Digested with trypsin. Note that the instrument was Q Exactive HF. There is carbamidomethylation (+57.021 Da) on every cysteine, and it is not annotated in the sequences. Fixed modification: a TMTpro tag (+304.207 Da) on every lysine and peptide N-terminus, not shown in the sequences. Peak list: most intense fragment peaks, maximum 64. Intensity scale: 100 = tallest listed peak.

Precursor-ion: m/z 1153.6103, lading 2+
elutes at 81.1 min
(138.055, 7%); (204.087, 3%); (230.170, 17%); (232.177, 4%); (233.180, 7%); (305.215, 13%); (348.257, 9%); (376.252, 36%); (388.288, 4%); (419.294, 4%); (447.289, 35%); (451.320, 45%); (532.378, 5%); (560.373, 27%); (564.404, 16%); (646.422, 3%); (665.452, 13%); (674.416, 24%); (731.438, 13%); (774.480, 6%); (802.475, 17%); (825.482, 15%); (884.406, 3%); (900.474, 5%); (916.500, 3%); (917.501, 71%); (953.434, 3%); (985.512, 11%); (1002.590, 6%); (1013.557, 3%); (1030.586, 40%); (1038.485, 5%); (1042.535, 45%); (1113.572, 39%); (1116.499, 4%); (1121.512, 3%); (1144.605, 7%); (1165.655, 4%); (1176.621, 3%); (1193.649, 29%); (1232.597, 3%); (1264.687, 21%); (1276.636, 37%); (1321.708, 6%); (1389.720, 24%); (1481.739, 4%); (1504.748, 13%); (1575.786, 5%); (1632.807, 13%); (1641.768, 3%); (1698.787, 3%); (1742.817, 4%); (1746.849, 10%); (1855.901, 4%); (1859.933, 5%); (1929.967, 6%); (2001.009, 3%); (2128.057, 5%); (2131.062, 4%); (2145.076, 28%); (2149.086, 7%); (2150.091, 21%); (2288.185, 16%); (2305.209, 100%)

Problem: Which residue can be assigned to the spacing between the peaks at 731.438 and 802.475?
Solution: That is a gap of 71.037, so it matches alanine (A) (residue mass 71.037).

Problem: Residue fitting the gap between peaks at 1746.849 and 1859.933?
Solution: The spacing comes out at 113.084. That corresponds to leucine or isoleucine (L/I), residue mass 113.084.

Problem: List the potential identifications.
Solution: AALNGADIYAGCCTLK
Conf.: 99%
Runners-up: none

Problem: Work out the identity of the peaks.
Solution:
451.320 → y1
564.404 → y2
665.452 → y3
825.482 → y4
985.512 → y5
1042.535 → y6
1113.572 → y7
1276.636 → y8
1389.720 → y9
1504.748 → y10
1575.786 → y11
1632.807 → y12
1746.849 → y13
1859.933 → y14
376.252 → b1
447.289 → b2
560.373 → b3
674.416 → b4
731.438 → b5
802.475 → b6
917.501 → b7
1030.586 → b8
1193.649 → b9
1264.687 → b10
1321.708 → b11
1481.739 → b12
1641.768 → b13
1742.817 → b14
1855.901 → b15
900.474 → b7-NH3
1013.557 → b8-NH3
1176.621 → b9-NH3
348.257 → a1
419.294 → a2
532.378 → a3
646.422 → a4
774.480 → a6
1002.590 → a8
1165.655 → a9
1144.605 → precursor-H2O 2+
305.215 → tag ion